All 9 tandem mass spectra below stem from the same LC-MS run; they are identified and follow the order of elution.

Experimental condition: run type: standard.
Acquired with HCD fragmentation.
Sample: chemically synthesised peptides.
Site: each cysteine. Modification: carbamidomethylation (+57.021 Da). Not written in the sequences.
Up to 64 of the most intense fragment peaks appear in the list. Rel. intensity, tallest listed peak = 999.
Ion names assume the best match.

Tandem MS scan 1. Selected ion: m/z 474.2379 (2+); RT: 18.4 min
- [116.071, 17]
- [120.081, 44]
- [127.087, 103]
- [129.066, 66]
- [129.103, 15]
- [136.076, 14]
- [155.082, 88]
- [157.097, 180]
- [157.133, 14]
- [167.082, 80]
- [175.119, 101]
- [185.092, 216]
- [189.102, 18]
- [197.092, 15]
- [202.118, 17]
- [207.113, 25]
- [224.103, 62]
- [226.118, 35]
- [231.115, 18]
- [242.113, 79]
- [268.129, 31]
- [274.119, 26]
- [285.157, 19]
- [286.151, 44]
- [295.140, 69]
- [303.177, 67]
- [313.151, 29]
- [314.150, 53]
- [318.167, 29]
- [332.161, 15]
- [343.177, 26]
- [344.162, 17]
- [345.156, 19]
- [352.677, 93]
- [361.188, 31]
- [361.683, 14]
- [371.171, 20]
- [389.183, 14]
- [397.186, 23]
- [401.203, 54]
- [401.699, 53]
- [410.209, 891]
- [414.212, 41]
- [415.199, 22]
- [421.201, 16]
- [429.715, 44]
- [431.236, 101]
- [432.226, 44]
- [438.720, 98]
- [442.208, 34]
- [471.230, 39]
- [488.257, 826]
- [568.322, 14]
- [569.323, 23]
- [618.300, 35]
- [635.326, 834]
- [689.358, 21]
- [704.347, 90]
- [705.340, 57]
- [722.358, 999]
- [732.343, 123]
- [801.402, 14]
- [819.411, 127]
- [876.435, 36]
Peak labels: 175.119 [y1], 303.177 [y2], 431.236 [y3], 488.257 [y4], 635.326 [y5], 318.167 [y5²⁺], 722.358 [y6], 361.683 [y6²⁺], 819.411 [y7], 410.209 [y7²⁺], 876.435 [y8], 438.720 [y8²⁺], 129.066 [b2], 226.118 [b3], 313.151 [b4], 286.151 [y2-NH3], 414.212 [y3-NH3], 471.230 [y4-NH3], 618.300 [y5-NH3], 704.347 [y6-H2O], 352.677 [y6-H2O²⁺], 801.402 [y7-H2O], 401.203 [y7-H2O²⁺], 401.699 [y7-NH3²⁺], 429.715 [y8-H2O²⁺], 295.140 [b4-H2O], 442.208 [b5-H2O], 285.157 [a4], 127.087 [internal GP-CO], 155.082 [internal GP], 157.097 [internal PS-CO], 167.082 [internal PS-H2O], 185.092 [internal PS], 224.103 [internal GPS-H2O], 242.113 [internal GPS], 314.150 [internal PSF-H2O], 332.161 [internal PSF], 389.183 [internal GPSF], 120.081 [Imm-F]
Sequences that fit: {"AGPSFGQQR": "99%"}

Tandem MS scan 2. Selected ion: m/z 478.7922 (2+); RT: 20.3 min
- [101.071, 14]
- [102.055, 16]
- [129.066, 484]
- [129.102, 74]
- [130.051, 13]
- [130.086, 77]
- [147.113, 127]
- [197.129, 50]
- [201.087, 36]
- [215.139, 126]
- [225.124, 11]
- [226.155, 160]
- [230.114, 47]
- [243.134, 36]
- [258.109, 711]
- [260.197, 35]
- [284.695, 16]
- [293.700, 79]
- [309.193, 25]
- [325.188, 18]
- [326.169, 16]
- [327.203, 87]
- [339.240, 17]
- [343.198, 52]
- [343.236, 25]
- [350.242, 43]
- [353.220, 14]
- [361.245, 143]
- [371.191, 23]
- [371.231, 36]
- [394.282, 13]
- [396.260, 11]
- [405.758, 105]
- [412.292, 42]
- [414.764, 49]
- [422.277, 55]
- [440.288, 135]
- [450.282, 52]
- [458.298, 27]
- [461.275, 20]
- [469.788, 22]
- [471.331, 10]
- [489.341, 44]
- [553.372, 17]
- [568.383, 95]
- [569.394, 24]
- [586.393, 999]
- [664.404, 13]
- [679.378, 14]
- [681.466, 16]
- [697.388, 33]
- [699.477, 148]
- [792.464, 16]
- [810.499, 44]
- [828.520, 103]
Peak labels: 147.113 [y1], 260.197 [y2], 361.245 [y3], 489.341 [y4], 586.393 [y5], 293.700 [y5²⁺], 699.477 [y6], 350.242 [y6²⁺], 828.520 [y7], 414.764 [y7²⁺], 450.282 [y8²⁺], 129.066 [b2], 258.109 [b3], 371.191 [b4], 697.388 [b7], 129.102 [y1-H2O], 130.086 [y1-NH3], 343.236 [y3-H2O], 471.331 [y4-H2O], 568.383 [y5-H2O], 284.695 [y5-H2O²⁺], 681.466 [y6-H2O], 405.758 [y7-H2O²⁺], 679.378 [b7-H2O], 792.464 [b8-H2O], 101.071 [a2], 230.114 [a3], 343.198 [a4], 469.788 [p-H2O²⁺], 197.129 [internal TI-H2O], 201.087 [internal AE], 215.139 [internal TI], 225.124 [internal EI-H2O], 226.155 [internal PK], 243.134 [internal EI], 309.193 [internal PKT-H2O], 327.203 [internal PKT], 339.240 [internal IPK], 440.288 [internal IPKT], 102.055 [Imm-E]
Sequences that fit: {"GAEIPKTIK": "99%"}

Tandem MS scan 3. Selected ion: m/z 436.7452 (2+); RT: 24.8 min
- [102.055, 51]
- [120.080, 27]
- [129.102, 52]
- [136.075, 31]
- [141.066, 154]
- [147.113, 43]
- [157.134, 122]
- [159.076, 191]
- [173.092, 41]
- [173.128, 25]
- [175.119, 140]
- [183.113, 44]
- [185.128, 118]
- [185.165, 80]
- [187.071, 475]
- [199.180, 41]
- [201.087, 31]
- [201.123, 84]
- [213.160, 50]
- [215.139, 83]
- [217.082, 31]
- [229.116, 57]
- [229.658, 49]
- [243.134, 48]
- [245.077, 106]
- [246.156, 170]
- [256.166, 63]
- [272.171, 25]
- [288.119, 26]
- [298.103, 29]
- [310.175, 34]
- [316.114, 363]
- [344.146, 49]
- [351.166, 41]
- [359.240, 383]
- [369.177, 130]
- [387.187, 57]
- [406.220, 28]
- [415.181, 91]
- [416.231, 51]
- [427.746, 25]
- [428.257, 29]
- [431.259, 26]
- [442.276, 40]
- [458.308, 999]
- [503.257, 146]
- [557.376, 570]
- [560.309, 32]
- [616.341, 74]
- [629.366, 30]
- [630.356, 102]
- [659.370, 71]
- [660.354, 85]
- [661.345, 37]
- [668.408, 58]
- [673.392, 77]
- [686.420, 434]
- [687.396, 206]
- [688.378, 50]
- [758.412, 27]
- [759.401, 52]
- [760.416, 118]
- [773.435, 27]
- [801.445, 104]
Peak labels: 175.119 [y1], 246.156 [y2], 359.240 [y3], 458.308 [y4], 229.658 [y4²⁺], 557.376 [y5], 686.420 [y6], 801.445 [y7], 187.071 [b2], 316.114 [b3], 415.181 [b4], 668.408 [y6-H2O], 298.103 [b3-H2O], 159.076 [a2], 288.119 [a3], 387.187 [a4], 157.134 [internal LA-CO], 185.128 [internal LA], 185.165 [internal VL-CO], 201.123 [internal EV-CO], 213.160 [internal VL], 217.082 [internal DE-CO], 229.116 [internal EV], 245.077 [internal DE], 344.146 [internal DEV], 102.055 [Imm-E]
Sequences that fit: {"ADEVVLAR": "99%"}

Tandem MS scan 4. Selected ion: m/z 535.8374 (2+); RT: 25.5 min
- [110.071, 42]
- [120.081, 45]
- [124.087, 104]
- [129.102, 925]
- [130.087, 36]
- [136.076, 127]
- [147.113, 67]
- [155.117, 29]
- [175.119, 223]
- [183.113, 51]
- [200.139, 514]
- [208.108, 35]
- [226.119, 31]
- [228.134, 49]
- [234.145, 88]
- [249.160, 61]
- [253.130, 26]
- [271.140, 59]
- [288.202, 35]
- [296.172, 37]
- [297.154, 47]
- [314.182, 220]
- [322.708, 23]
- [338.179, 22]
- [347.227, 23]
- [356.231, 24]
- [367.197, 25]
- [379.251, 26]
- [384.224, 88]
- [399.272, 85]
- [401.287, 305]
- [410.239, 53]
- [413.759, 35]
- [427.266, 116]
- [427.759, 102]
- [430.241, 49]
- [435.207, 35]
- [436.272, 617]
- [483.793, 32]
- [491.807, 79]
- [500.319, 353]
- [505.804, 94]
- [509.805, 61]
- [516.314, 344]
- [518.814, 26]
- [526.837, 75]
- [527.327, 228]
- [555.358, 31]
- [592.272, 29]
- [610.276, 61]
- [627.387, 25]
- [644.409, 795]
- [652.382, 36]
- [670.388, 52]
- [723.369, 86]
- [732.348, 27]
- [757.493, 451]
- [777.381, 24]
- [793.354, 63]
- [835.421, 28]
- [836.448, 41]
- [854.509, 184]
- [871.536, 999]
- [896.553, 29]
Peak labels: 175.119 [y1], 288.202 [y2], 401.287 [y3], 516.314 [y4], 644.409 [y5], 322.708 [y5²⁺], 757.493 [y6], 379.251 [y6²⁺], 871.536 [y7], 436.272 [y7²⁺], 500.319 [y8²⁺], 200.139 [b2], 314.182 [b3], 427.266 [b4], 555.358 [b5], 670.388 [b6], 896.553 [b8], 627.387 [y5-NH3], 854.509 [y7-NH3], 427.759 [y7-NH3²⁺], 491.807 [y8-NH3²⁺], 183.113 [b2-NH3], 296.172 [b3-H2O], 297.154 [b3-NH3], 410.239 [b4-NH3], 652.382 [b6-H2O], 399.272 [a4], 526.837 [p-H2O²⁺], 527.327 [p-NH3²⁺], 228.134 [internal NI], 356.231 [internal KNI]
Sequences that fit: {"AKNIKDLLR": "99%"}

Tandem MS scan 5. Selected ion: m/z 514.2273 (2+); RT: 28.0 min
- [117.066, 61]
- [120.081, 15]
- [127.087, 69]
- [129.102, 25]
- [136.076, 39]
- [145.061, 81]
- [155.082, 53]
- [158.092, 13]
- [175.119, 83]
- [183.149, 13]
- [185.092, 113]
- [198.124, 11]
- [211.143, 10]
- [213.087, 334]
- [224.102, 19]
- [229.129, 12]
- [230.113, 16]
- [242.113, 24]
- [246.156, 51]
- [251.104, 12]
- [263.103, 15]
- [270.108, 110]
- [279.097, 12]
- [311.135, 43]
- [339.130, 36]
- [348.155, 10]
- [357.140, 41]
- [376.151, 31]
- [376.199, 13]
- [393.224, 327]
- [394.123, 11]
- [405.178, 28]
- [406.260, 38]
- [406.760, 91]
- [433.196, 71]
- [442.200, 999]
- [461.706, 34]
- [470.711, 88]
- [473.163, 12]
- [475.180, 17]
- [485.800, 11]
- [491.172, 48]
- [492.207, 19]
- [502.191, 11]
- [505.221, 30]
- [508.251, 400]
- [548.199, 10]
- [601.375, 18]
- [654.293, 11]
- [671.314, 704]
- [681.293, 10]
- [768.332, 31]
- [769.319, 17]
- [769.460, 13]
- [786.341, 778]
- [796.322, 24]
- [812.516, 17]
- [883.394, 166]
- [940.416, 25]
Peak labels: 175.119 [y1], 246.156 [y2], 393.224 [y3], 508.251 [y4], 671.314 [y5], 786.341 [y6], 883.394 [y7], 442.200 [y7²⁺], 940.416 [y8], 470.711 [y8²⁺], 145.061 [b2], 242.113 [b3], 357.140 [b4], 158.092 [y1-NH3], 229.129 [y2-NH3], 376.199 [y3-NH3], 654.293 [y5-NH3], 768.332 [y6-H2O], 769.319 [y6-NH3], 433.196 [y7-H2O²⁺], 461.706 [y8-H2O²⁺], 224.102 [b3-H2O], 339.130 [b4-H2O], 502.191 [b5-H2O], 117.066 [a2], 505.221 [p-H2O²⁺], 127.087 [internal GP-CO], 155.082 [internal GP], 185.092 [internal PD-CO], 213.087 [internal PD], 251.104 [internal DY-CO], 263.103 [internal DF], 270.108 [internal GPD], 279.097 [internal DY], 376.151 [internal PDY], 394.123 [internal DYD], 120.081 [Imm-F], 136.076 [Imm-Y]
Sequences that fit: {"SGPDYDFAR": "99%"}

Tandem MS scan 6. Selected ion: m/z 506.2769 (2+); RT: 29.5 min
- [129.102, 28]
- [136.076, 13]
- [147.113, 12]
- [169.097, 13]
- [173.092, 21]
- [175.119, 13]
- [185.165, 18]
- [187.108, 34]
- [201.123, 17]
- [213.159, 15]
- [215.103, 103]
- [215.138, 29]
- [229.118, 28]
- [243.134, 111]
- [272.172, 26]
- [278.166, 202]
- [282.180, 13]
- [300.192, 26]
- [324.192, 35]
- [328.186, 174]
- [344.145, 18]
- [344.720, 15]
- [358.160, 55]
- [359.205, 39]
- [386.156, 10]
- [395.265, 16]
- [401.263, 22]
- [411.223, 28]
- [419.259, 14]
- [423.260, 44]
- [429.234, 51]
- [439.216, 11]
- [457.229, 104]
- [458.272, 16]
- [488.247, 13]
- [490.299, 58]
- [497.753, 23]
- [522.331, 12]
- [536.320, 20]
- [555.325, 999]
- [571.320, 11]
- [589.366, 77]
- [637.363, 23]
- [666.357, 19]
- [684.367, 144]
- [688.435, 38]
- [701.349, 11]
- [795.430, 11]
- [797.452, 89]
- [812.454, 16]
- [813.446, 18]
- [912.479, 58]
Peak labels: 175.119 [y1], 272.172 [y2], 359.205 [y3], 458.272 [y4], 555.325 [y5], 278.166 [y5²⁺], 684.367 [y6], 797.452 [y7], 912.479 [y8], 215.103 [b2], 328.186 [b3], 457.229 [b4], 666.357 [y6-H2O], 439.216 [b4-H2O], 187.108 [a2], 300.192 [a3], 429.234 [a4], 201.123 [internal DL-CO], 215.138 [internal LE-CO], 229.118 [internal DL], 243.134 [internal LE], 358.160 [internal DLE]
Sequences that fit: {"VDLEPVSPR": "99%"}

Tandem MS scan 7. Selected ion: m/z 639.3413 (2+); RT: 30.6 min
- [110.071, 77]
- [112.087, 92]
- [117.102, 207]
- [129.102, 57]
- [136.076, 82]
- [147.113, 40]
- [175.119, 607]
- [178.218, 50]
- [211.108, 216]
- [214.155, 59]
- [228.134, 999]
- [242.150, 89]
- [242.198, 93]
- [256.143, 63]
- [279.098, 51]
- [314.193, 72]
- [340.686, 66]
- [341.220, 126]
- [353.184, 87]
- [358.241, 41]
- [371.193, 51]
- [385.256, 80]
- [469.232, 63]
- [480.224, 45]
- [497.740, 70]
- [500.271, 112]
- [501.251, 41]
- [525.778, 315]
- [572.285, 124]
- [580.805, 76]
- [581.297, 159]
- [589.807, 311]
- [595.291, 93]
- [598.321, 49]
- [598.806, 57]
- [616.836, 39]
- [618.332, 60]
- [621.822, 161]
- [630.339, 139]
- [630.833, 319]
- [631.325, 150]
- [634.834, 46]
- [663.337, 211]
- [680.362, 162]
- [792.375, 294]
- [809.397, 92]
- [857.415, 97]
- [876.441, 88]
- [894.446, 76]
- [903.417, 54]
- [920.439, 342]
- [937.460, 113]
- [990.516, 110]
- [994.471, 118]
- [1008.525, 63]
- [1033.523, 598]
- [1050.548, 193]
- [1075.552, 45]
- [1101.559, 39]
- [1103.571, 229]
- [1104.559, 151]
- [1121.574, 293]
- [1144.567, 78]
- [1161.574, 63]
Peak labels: 175.119 [y1], 680.362 [y4], 340.686 [y4²⁺], 809.397 [y5], 937.460 [y6], 469.232 [y6²⁺], 1050.548 [y7], 525.778 [y7²⁺], 589.807 [y8²⁺], 228.134 [b2], 341.220 [b3], 598.321 [b5], 1103.571 [b8], 314.193 [y2-NH3], 500.271 [y3-NH3], 663.337 [y4-NH3], 792.375 [y5-NH3], 920.439 [y6-NH3], 1033.523 [y7-NH3], 1161.574 [y8-NH3], 580.805 [y8-H2O²⁺], 211.108 [b2-NH3], 581.297 [b5-NH3], 630.339 [p-H2O²⁺], 630.833 [p-NH3²⁺], 214.155 [internal QL-CO], 242.150 [internal QL], 353.184 [internal LQE-H2O], 371.193 [internal LQE], 112.087 [Imm-R-NH3], 136.076 [Imm-Y]
Sequences that fit: {"VQLQEYWRR": "99%"}

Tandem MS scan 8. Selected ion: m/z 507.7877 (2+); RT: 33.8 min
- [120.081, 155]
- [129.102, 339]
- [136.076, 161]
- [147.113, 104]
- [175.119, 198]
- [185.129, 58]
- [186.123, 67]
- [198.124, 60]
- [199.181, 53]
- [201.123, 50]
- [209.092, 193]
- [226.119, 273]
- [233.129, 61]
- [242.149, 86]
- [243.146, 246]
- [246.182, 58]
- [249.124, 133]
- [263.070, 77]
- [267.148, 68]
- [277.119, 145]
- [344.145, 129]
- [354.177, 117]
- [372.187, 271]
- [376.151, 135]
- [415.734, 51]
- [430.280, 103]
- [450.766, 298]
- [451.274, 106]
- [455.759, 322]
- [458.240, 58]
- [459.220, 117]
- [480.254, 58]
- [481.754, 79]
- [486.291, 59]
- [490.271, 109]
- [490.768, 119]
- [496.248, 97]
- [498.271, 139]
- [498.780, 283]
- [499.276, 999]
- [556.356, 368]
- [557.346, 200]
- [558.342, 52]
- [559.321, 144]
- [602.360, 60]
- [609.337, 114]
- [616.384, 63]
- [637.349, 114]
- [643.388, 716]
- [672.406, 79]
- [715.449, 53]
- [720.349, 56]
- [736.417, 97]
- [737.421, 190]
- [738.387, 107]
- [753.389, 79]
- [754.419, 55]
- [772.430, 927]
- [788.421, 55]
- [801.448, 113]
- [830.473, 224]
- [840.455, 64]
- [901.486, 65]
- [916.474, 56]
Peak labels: 175.119 [y1], 556.356 [y5], 643.388 [y6], 772.430 [y7], 450.766 [y8²⁺], 243.146 [b2], 372.187 [b3], 459.220 [b4], 840.455 [b8], 754.419 [y7-H2O], 226.119 [b2-NH3], 354.177 [b3-H2O], 498.780 [p-H2O²⁺], 499.276 [p-NH3²⁺]
Sequences that fit: {"NKESPGVKR": "99%"}

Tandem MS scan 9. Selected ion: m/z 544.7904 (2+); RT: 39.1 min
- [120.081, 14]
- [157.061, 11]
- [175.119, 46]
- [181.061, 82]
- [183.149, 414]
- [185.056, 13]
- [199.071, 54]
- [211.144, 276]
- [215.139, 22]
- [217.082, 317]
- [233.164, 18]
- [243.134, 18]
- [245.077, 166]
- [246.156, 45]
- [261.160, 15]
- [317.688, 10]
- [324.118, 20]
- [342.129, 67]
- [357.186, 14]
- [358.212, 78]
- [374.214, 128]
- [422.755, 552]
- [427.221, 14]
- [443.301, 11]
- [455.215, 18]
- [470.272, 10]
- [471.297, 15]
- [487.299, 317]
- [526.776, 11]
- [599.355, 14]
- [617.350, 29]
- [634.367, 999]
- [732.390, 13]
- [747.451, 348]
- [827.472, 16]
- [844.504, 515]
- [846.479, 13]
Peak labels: 175.119 [y1], 246.156 [y2], 374.214 [y3], 487.299 [y4], 634.367 [y5], 317.688 [y5²⁺], 747.451 [y6], 844.504 [y7], 422.755 [y7²⁺], 245.077 [b2], 342.129 [b3], 455.215 [b4], 357.186 [y3-NH3], 470.272 [y4-NH3], 827.472 [y7-NH3], 324.118 [b3-H2O], 217.082 [a2], 427.221 [a4], 183.149 [internal PL-CO], 211.144 [internal PL], 233.164 [internal LF-CO], 261.160 [internal LF], 358.212 [internal PLF], 471.297 [internal PLFL], 599.355 [internal PLFLQ], 120.081 [Imm-F]
Sequences that fit: {"DEPLFLQAR": "99%"}